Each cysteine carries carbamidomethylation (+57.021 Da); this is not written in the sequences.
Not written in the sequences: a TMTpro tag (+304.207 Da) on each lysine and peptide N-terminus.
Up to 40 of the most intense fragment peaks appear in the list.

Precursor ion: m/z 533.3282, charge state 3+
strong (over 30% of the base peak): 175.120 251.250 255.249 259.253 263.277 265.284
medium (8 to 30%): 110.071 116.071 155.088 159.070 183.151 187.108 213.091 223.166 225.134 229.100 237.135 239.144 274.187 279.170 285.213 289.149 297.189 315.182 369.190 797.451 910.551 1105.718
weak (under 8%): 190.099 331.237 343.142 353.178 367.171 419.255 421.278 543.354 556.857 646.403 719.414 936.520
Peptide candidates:
#1 NLLRPLTPDVR (0.90)
Modified residues: only the fixed ones | Chemical formula: C65[13C]7H125N19[15N]2O19 | Calculated monoisotopic mass: 1596.9636 Da | Mass error: -0.5 ppm | Matched intensity: 13% | Bonds covered: 5 of 10 | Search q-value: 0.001 | Order not fixed by the main ion series: L2-R4, P5-T7, P8-D9
Peak identities: {"175.120": "y1", "274.187": "y2", "419.255": "b1", "556.857": "b7^2", "797.451": "y7", "936.520": "y8-17"}

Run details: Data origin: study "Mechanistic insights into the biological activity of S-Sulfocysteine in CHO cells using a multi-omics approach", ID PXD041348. This sample is of Cricetulus griseus origin. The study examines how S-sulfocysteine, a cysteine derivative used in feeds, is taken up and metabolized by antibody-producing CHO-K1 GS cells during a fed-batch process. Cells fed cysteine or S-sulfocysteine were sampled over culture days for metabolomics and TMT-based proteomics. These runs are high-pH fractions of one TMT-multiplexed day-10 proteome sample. Peptides were generated by digestion with trypsin. The mass spectrometer was timsTOF Pro.